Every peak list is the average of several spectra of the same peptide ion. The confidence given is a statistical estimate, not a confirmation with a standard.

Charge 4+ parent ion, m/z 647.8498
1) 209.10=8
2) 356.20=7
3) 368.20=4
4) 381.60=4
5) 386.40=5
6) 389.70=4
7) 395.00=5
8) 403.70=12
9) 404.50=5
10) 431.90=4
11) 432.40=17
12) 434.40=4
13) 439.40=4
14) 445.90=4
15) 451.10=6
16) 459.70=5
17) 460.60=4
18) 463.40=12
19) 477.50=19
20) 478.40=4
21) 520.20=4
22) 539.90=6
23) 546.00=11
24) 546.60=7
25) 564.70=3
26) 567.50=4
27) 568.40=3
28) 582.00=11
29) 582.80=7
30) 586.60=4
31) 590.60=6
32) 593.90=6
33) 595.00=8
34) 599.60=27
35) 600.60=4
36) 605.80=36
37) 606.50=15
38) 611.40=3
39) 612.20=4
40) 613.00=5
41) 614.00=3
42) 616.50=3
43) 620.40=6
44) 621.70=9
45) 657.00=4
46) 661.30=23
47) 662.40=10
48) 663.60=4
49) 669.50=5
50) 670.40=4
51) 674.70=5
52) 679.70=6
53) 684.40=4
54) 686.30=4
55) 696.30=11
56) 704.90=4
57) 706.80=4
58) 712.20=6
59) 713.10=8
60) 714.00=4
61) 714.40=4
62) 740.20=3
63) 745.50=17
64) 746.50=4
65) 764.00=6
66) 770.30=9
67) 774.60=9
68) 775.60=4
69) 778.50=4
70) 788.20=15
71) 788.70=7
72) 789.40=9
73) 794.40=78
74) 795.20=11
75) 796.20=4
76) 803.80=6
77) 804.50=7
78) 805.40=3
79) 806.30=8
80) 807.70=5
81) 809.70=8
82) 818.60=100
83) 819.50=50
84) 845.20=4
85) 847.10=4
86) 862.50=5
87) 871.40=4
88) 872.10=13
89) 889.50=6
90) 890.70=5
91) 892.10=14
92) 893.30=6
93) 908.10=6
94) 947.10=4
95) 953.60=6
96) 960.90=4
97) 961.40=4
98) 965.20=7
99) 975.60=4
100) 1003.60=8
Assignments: 209.10 is b2, 356.20 is b3, 403.70 is b7++, 477.50 is b8++, 546.00 is y14+++, 599.60 is y10++, 605.80 is b16+++, 661.30 is y5, 662.40 is y5 iso1, 669.50 is b6, 696.30 is b12++, 745.50 is y19+++, 770.30 is y13++, 774.60 is y6, 775.60 is y6 iso1, 794.40 is y20+++, 806.30 is b7, 809.70 is y14-H2O++, 818.60 is y14++, 889.50 is y7, 892.10 is y15++, 953.60 is b8, 1003.60 is y8
Sequences that fit:
* AHFVLTHFPLIDGHNDLPIYLR, probability 99%
Mods: none | Elemental formula: C123H182N32O30 | Calculated monoisotopic mass: 2587.3700 Da | Cleavages seen: 11 of 21 | Taxon: Schizosaccharomyces pombe

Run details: Sample source (organism): Schizosaccharomyces pombe. Spectra were acquired by CID fragmentation. Fragment tolerance: 0.5 m/z.